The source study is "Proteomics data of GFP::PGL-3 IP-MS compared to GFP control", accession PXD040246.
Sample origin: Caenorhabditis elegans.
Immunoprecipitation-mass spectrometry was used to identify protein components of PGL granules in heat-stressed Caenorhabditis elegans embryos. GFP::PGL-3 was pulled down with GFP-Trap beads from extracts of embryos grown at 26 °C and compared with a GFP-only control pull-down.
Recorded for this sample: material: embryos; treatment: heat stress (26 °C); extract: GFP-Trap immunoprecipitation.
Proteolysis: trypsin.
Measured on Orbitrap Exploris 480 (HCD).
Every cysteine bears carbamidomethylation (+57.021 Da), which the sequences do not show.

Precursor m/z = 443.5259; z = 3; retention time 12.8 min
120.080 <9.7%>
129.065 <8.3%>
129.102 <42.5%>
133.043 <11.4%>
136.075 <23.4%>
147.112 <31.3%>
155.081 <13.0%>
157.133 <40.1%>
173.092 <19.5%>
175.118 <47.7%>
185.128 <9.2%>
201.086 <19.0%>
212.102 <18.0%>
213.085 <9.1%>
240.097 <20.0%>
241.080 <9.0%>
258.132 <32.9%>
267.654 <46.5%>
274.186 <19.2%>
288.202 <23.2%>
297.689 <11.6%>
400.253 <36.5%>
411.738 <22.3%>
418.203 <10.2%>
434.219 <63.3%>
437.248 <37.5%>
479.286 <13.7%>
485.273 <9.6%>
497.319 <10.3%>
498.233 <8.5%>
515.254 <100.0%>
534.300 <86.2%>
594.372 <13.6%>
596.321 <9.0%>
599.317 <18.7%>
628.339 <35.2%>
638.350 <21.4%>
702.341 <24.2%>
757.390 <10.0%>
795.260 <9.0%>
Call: CM(ox)KDEDPYVR - 90%
Molecular formula: C54H85N15O20S2; Explained intensity: 28%; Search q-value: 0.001; Source protein: AP complex subunit beta (apb-1, Q9N4F3); Location: 129-138; Organism: Caenorhabditis elegans
Interpreted peaks: a1 = 133.043, imm(Y) = 136.075, y1 = 175.118, y4(2+) = 267.654, y2 = 274.186, y3 = 437.248, y4 = 534.300, b6 = 795.260